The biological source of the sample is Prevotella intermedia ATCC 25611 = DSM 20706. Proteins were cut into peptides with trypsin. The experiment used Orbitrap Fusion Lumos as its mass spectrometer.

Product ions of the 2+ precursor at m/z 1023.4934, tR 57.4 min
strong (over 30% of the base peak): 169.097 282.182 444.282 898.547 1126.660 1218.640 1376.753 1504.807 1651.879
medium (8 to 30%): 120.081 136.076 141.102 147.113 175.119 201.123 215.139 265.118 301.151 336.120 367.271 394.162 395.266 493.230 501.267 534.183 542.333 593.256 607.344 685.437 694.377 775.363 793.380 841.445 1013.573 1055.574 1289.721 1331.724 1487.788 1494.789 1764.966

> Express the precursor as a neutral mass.
Computed: 2044.972 Da. Method: (m/z − 1.00728) × 2.

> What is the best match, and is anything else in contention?
TDDGYYIYTLFSYPSIK
Estimated confidence: 99%
Runners-up: none close

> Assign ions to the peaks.
120.08 F immonium, 136.08 Y immonium, 147.11 y1, 336.12 int(DGY), 444.28 y4, 534.18 b5-H2O, 607.34 y5, 694.38 y6, 841.45 y7, 1055.57 y9, 1218.64 y10, 1331.72 y11, 1494.79 y12